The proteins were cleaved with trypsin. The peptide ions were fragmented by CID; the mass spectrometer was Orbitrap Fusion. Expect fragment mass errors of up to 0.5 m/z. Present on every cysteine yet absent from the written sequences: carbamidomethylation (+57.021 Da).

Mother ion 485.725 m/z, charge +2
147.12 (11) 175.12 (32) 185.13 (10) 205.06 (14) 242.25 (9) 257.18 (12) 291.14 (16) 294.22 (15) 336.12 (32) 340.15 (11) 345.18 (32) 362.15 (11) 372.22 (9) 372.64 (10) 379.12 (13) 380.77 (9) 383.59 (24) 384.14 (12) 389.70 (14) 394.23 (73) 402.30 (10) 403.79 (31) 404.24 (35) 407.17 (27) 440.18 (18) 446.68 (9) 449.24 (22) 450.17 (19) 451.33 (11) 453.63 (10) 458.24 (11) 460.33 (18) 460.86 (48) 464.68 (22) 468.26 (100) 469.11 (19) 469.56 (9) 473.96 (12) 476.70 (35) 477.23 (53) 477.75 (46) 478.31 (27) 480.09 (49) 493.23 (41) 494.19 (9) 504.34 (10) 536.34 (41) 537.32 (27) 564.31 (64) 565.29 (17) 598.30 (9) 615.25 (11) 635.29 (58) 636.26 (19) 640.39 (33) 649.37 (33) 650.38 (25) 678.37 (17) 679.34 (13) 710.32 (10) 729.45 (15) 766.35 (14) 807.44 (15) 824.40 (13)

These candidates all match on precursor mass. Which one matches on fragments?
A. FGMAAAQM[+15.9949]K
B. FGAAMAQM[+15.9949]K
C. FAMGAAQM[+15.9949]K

Candidate A. b and y ions that find a matching peak: 12 for A, 8 for B and 7 for C.

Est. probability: 99%
Peaks accounted for: y(5) at 564.31; y(6) at 635.29; y(4) at 493.23; y(3)-18 at 404.24; precursor-18^2 at 476.70; b(3) at 336.12; b(4) at 407.17; y(6) iso1 at 636.26; y(5) iso1 at 565.29; y(2) at 294.22; y(7) at 766.35; b(2) at 205.06; b(8) at 824.40; y(1) at 147.12; y(4) iso1 at 494.19